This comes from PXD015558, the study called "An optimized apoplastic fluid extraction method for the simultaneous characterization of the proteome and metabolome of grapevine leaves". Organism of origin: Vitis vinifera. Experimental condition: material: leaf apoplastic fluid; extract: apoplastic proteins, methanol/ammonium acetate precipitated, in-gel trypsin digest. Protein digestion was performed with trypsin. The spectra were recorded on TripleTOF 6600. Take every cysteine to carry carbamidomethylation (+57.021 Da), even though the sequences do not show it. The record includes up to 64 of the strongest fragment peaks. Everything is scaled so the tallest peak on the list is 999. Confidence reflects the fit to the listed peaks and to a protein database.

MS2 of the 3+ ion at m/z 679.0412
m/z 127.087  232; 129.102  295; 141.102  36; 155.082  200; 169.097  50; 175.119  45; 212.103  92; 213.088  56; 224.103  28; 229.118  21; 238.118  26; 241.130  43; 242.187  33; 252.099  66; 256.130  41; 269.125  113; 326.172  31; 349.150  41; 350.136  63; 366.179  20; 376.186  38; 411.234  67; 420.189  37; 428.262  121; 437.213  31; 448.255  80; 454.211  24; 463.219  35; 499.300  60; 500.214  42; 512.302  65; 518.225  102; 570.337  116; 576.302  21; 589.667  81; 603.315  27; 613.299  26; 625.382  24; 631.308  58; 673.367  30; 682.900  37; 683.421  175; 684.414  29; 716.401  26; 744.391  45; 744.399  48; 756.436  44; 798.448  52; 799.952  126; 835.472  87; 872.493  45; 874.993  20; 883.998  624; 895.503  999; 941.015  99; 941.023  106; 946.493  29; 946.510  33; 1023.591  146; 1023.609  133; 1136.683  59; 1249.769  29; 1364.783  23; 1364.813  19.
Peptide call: GPNPASFDLLKPDIAAPGVR 99%
Formula: C92H147N25O27 | Calculated mass: 2034.0898 Da | Error: +5.9 ppm | Matched intensity: 83% | Bonds covered: 16 of 19 | Protein: Cucumisin (VIT_13s0019g02490, F6HNS9) | Protein's organism: Vitis vinifera | Order not fixed by the main ion series: G1-P2, P17-V19
Peak labels: 127.087: a2; 141.102: PA-CO internal; 155.082: b2; 169.097: PA internal; 175.119: y1; 212.103: PN internal; 213.088: PD internal; 229.118: DL internal; 238.118: PAS-H2O internal; 241.130: a3; 242.187: LK internal; 252.099: b3-NH3; 256.130: PAS internal; 269.125: b3; 326.172: PDI internal; 349.150: b4-NH3; 350.136: SFD internal; 366.179: b4; 376.186: FDL internal; 411.234: y4-NH3; 420.189: b5-NH3; 428.262: y4; 437.213: b5; 448.255: y9++; 463.219: SFDL internal; 499.300: y5; 512.302: y10++; 518.225: PASFD internal; 570.337: y6; 589.667: y17+++; 625.382: y12++; 631.308: PASFDL internal; 673.367: prec-NH3+++; 682.900: y13++; 683.421: y7; 684.414: y7 isotope; 756.436: y14++; 798.448: y8; 799.952: y15++; 835.472: y16++; 874.993: y17-H2O++; 883.998: y17++; 895.503: y9; 941.015: y18++; 1023.591: y10; 1136.683: y11; 1249.769: y12; 1364.783: y13